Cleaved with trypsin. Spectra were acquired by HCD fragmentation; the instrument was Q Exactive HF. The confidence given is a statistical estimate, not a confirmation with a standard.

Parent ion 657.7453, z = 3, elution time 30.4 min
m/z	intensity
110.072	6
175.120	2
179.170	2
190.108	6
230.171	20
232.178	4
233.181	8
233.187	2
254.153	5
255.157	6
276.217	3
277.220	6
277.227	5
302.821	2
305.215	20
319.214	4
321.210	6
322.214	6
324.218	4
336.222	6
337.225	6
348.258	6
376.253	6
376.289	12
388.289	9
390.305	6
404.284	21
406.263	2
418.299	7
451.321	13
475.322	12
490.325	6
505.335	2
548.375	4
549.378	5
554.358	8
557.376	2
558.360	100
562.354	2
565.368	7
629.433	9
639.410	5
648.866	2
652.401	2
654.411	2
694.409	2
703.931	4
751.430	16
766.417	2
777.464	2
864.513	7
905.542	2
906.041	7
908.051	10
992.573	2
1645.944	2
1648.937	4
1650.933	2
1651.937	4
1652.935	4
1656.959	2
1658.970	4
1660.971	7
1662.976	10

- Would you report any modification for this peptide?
  Yes, a TMTpro tag on the N-terminus, a TMTpro tag on K2 and a TMTpro tag on K9.

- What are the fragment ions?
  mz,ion
305.215,tag ion
390.305,a1
418.299,b1
451.321,y1
490.325,b3++
554.358,b4++
565.368,y2
639.410,b6++
694.409,y3
703.931,b7++
751.430,y4
777.464,y8++
864.513,y5
992.573,y6

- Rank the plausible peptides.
  [TMTpro]-IK[TMTpro]EQIGENK[TMTpro] (very high)

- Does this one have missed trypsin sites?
  1 missed: after K2.